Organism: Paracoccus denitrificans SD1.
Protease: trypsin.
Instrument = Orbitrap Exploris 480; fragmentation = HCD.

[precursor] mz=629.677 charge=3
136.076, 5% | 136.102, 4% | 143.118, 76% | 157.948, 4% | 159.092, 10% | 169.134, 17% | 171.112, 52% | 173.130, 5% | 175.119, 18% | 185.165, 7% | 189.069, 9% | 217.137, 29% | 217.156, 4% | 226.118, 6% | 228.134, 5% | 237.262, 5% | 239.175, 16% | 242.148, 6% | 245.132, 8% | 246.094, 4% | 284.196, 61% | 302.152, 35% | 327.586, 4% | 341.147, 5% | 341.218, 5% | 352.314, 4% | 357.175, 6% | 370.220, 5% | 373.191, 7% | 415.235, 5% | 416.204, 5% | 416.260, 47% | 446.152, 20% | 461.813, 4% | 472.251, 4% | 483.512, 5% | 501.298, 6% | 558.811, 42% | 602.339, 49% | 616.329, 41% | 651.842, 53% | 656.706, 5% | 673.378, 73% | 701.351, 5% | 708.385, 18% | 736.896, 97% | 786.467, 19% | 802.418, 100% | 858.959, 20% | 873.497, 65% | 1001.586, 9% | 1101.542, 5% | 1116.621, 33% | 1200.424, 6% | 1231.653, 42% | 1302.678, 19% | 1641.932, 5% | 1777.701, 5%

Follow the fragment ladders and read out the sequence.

Charge 3+ and m/z 629.677 put the neutral mass of the precursor at 1886.009 Da.

The y series is read from the C-terminus and starts from water plus a proton (19.018):
y1 175.119: +156.101 = R
y(n) 416.260: +241.141 = possibly L/I + Q (order not shown)
y(n) 602.339: +186.079 = W
y(n) 673.378: +71.039 = A
y(n) 786.467: +113.089 = L/I
y(n) 873.497: +87.030 = S
y(n) 1001.586: +128.089 = K
y(n) 1116.621: +115.035 = D
y(n) 1231.653: +115.032 = a mass that would fit D
y(n) 1302.678: +71.025 = A
Last y -> MH+ (whole peptide): 584.34 = an unread stretch

The b series is read from the N-terminus and starts from a proton (1.007):
b2 171.112: +170.105 = possibly A + V, or G + L/I (order not shown)
b3 284.196: +113.084 = L/I
b4 415.235: +131.039 = M
b5 472.251: +57.016 = G

From b 472.251, y 1302.678 and the neutral mass: 113.09 = L/I

The steps fix <170.105>LMGLA<115.032>DKSLAW<241.141>R, where a mass stands for residues that they leave open. L is written for L/I.

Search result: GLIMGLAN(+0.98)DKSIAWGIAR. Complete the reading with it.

170.105 = GL (calculated 170.106)
115.032 = N(+0.98) (calculated 115.027)
241.141 = GIA (calculated 241.143)
The peptide's calculated mass is 1886.008 Da.

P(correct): 0.99
Fragment annotation:
175.119	y_1
416.260	y_4
602.339	y_5
673.378	y_6
786.467	y_7
873.497	y_8
1001.586	y_9
501.298	y_9^2+
1116.621	y_10
558.811	y_10^2+
1231.653	y_11
616.329	y_11^2+
1302.678	y_12
651.842	y_12^2+
708.385	y_13^2+
736.896	y_14^2+
802.418	y_15^2+
858.959	y_16^2+
171.112	b_2
284.196	b_3
415.235	b_4
472.251	b_5
143.118	a_2
189.069	MG internal
217.137	IM-CO internal
242.148	GLA internal
245.132	IM internal
302.152	IMG internal
357.175	GLAN(+0.98) internal
373.191	MGLA internal
159.092	imm. W